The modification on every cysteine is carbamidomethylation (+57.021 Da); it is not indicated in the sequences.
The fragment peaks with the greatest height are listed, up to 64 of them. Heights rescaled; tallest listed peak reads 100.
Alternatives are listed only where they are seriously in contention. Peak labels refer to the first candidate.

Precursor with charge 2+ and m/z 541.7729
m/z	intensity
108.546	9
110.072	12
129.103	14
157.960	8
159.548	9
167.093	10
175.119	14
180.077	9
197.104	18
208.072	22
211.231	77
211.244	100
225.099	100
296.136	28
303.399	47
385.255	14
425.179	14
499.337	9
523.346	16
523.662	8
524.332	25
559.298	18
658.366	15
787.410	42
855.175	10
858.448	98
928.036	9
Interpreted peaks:
* 225.10 = b2
* 858.45 = y8
* 787.41 = y7
* 296.14 = b3
* 559.30 = y5
* 197.10 = a2
* 658.37 = y6
* 175.12 = y1
* 425.18 = b4
* 110.07 = imm(H)
Top candidate: SHAEVQNAAR, very high
Modified residues: none
Precursor mass error: +4.4 ppm
Explained intensity: 48%
Neutral mass: 1081.531 Da
Order not shown by the fragments: S1-H2, Q6-A9

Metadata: Derived from Drosophila melanogaster. Protein cleavage by trypsin. The spectra were recorded with HCD fragmentation.